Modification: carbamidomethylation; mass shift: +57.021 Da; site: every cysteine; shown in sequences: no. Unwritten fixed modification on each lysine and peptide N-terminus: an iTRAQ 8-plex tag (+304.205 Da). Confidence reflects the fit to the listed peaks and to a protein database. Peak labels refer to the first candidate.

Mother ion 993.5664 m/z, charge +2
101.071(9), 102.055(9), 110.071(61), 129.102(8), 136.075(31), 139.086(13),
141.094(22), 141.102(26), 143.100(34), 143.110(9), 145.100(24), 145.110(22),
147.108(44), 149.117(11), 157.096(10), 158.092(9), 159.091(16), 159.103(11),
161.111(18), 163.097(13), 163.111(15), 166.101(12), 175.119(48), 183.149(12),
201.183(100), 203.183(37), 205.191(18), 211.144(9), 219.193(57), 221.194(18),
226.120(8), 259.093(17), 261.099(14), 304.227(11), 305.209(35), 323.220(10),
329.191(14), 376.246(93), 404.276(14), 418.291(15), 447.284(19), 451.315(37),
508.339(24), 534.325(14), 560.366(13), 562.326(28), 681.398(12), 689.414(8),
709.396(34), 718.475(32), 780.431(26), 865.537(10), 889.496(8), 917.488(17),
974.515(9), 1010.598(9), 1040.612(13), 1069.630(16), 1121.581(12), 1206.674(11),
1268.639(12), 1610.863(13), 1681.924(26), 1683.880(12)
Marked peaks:
y(1) 451.315
y(2) 508.339
y(4) 718.475
y(5) 865.537
y(7) 1069.630
y(8) 1206.674
y(11) 1610.863
b(1) 376.246
b(2) 562.326
b(3) 709.396
b(4) 780.431
b(5) 917.488
b(6) 974.515
b(7) 1121.581
b(8) 1268.639
a(2) 534.325
a(3) 681.398
a(5) 889.496
immonium H 110.071
immonium W 159.091
tag ion 305.209
Potential peptides:
  AWFAHGFFPIGK (0.99)
Molecular formula: C85[13C]14H140N22[15N]2O19
Error: +2.3 ppm
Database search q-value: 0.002
Source protein: GYF domain-containing protein (PCOR1329_LOCUS17429, A0ABN9R746)
Position in protein: 69-80
Order not fixed by the main ion series: P9-I10

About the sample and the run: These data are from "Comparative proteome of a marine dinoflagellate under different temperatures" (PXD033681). The sample is from Prorocentrum donghaiense. Recorded for this sample: material: cells; medium: K medium in filtered seawater (30 psu); itraq mix: 19, 22, 25 and 28 °C, two biological replicates each. Protease used: trypsin. Fragmentation by HCD; spectra measured on Q Exactive.